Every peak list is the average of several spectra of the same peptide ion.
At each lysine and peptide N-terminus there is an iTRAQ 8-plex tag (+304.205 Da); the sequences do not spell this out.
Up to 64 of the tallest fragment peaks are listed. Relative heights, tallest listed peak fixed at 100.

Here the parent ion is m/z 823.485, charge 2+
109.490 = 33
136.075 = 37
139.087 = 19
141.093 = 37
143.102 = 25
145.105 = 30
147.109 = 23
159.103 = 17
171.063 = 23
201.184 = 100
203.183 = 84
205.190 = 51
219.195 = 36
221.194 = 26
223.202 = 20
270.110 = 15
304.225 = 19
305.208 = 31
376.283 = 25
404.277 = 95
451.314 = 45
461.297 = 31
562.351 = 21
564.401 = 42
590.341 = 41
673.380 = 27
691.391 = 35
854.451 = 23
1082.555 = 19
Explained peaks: 451.314 is y1, 564.401 is y2, 404.277 is b1, 461.297 is b2, 590.341 is b3, 691.391 is b4, 854.451 is b5, 1082.555 is b7, 673.380 is b4-H2O, 376.283 is a1, 562.351 is a3, 136.075 is Imm-Y, 305.208 is intact tag
Interpretation: VGETYLDLK
Certainty: 0.99
Modified residues: only the fixed ones; Calculated monoisotopic mass: 1644.9548 Da; Share of listed intensity explained: 46%; Source protein: Large ribosomal subunit protein uL4c (RPL4, O50061); Residues whose order the peaks leave open: L6-D7

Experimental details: Species: Arabidopsis thaliana. The peptide ions were fragmented by HCD.